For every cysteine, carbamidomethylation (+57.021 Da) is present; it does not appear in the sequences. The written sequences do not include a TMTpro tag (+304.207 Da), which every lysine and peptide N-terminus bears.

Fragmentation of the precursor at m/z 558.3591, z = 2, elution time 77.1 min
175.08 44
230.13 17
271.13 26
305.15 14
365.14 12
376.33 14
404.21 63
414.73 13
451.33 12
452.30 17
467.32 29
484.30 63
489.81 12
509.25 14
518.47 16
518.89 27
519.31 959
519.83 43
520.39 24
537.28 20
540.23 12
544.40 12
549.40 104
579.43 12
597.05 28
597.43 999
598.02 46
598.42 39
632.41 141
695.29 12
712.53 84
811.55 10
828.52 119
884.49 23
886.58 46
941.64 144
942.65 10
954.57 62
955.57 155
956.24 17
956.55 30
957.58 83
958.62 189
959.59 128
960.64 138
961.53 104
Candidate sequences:
  VDIPVLR	0.99
PTMs: only the fixed ones; Chemical formula: C45[13C]7H91N11[15N]2O13; Calculated monoisotopic mass: 1114.7035 Da; Intensity explained: 67%; Bond coverage: 5 of 6; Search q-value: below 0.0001; Measured neutral mass: 1114.704 Da; Order not shown by the fragments: P4-V5
Peak annotations:
y1: 175.08
y2-NH3: 271.13
b1: 404.21
y4-NH3: 467.32
y4: 484.30
b2: 519.31
precursor-H2O++: 549.40
y5: 597.43
b3: 632.41
y6: 712.53
b5: 828.52
b6: 941.64
b6 M+1: 942.65

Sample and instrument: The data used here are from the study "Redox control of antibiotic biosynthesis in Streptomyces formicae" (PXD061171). The analysed material came from Streptomyces formicae. Conditions of this sample: material: whole-cell biomass; medium: SFM agar; time: 5 days growth. Protease: trypsin. Which instrument and fragmentation? Orbitrap Eclipse and CID. Low-resolution MS/MS; allow 0.5 m/z on fragment masses.